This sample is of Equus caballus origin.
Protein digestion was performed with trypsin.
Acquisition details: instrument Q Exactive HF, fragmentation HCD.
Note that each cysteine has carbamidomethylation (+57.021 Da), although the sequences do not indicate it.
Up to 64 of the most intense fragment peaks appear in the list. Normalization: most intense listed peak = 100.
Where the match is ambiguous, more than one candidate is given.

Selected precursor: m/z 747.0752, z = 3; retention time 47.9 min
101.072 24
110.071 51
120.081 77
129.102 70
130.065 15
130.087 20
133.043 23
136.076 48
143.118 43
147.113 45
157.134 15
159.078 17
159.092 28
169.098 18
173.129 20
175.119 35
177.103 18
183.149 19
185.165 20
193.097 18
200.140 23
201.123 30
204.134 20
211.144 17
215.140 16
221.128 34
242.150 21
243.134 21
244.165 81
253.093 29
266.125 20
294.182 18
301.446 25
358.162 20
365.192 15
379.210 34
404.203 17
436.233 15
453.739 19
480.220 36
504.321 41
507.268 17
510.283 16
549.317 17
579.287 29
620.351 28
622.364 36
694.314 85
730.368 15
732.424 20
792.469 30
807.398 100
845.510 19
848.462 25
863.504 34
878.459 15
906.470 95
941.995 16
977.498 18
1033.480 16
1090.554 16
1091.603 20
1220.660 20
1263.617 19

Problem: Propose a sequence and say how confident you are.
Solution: HDQVVDIVLEDLAAVHQIPK [confident]

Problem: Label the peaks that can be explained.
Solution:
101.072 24 imm. Q
110.071 51 imm. H
120.081 77 unknown
129.102 70 y1-H2O
130.065 15 unknown
130.087 20 y1-NH3
133.043 23 unknown
136.076 48 unknown
143.118 43 unknown
147.113 45 y1
157.134 15 unknown
159.078 17 unknown
159.092 28 unknown
169.098 18 unknown
173.129 20 unknown
175.119 35 unknown
177.103 18 unknown
183.149 19 int IP-CO
185.165 20 unknown
193.097 18 unknown
200.140 23 unknown
201.123 30 unknown
204.134 20 unknown
211.144 17 int IP
215.140 16 int LE-CO
221.128 34 unknown
242.150 21 int QI
243.134 21 int LE
244.165 81 y2
253.093 29 b2
266.125 20 int HQ
294.182 18 unknown
301.446 25 unknown
358.162 20 int LED
365.192 15 int VHQ
379.210 34 int HQI
404.203 17 b7^2
436.233 15 int AVHQ
453.739 19 b8^2
480.220 36 b4
504.321 41 unknown
507.268 17 unknown
510.283 16 b9^2
549.317 17 unknown
579.287 29 b5
620.351 28 unknown
622.364 36 y5
694.314 85 b6
730.368 15 unknown
732.424 20 unknown
792.469 30 y7
807.398 100 b7
845.510 19 unknown
848.462 25 unknown
863.504 34 y8
878.459 15 unknown
906.470 95 b8
941.995 16 b17^2
977.498 18 unknown
1033.480 16 unknown
1090.554 16 unknown
1091.603 20 y10
1220.660 20 y11
1263.617 19 b11

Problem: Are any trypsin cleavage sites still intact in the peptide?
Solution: There are none.

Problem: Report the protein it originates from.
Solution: Amine oxidase (LOC100147151, F7CWC8), residues 414 to 433.

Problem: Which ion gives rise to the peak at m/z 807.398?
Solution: Ion: b7. m/z: 807.398. Corresponds to the first 7 residues (HDQVVDI), charge 1+.